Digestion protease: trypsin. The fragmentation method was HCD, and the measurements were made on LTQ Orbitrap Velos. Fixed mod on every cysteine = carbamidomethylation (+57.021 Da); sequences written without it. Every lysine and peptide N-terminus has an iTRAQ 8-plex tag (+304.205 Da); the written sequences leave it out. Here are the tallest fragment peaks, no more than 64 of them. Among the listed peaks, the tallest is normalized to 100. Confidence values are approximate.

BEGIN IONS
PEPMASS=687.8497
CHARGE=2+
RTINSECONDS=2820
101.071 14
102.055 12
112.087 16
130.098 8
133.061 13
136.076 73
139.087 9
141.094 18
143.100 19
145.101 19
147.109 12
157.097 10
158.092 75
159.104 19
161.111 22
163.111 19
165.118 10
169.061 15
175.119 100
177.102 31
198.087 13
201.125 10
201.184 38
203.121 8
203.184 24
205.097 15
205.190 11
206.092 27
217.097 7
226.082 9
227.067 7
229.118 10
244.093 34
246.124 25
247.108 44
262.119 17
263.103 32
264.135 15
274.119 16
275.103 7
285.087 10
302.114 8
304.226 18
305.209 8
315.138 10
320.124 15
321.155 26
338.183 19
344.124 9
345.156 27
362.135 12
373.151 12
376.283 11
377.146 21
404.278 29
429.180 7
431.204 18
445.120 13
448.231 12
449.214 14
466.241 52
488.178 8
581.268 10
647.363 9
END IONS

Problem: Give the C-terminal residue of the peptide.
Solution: It is arginine (R).

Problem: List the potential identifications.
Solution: VEGGFDQYR 99%

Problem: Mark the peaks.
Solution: 175.119 [y1], 338.183 [y2], 466.241 [y3], 581.268 [y4], 404.278 [b1], 647.363 [b4], 158.092 [y1-NH3], 321.155 [y2-NH3], 448.231 [y3-H2O], 449.214 [y3-NH3], 376.283 [a1], 226.082 [int. EGG-H2O], 244.093 [int. EGG], 262.119 [int. GGF], 320.124 [int. GFD], 377.146 [int. GGFD], 101.071 [imm(Q)], 102.055 [imm(E)], 112.087 [imm(R-NH3)], 136.076 [imm(Y)], 305.209 [whole tag]

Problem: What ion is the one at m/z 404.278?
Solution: The ion b1 accounts for m/z 404.278: the first residue (V), charge 1+.

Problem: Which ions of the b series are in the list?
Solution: b1 and b4.